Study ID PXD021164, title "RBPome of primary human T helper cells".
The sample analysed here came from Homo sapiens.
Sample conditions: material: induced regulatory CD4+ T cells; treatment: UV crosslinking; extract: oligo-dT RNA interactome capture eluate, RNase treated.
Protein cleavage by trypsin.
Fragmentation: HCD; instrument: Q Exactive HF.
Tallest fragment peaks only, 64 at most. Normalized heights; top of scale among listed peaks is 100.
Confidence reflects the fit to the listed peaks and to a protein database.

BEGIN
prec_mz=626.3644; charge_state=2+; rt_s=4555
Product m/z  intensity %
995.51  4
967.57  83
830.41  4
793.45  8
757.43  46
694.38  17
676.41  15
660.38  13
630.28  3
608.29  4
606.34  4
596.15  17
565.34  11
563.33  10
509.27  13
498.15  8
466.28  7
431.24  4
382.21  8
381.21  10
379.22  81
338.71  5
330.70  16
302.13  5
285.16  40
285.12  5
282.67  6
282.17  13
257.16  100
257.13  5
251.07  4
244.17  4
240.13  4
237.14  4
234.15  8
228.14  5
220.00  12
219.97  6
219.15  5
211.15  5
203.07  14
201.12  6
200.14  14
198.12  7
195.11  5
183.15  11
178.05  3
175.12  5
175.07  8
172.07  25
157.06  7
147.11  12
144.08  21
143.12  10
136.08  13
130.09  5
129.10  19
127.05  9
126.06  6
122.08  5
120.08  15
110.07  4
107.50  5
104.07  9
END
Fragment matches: a1 144.08 | b1 172.07 | y1 175.12 | internal LP-CO 183.15 | internal PP 195.11 | internal LP 211.15 | a2 257.16 | y5 2+ 282.17 | b2 285.16 | y6 2+ 330.70 | y7 2+ 379.22 | b3 382.21 | y4 466.28 | y5 563.33 | y6 660.38 | y7 757.43 | y9 967.57
Best candidate: [+57.0215]-NLPLPPPPPPR
Confidence: 0.85
Also possible: anything else - 0.15
Mods: carbamidomethylation on the N-terminus | Elemental formula: C59H94N16O14 | Monoisotopic mass: 1250.7135 Da | Precursor error: +0.6 ppm | Share of listed intensity explained: 57% | Bond coverage: 8 of 10 | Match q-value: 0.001 | Protein match: Heterogeneous nuclear ribonucleoprotein K (HNRNPK, P61978) | Position in protein: 306-316 | Order not shown by the fragments: none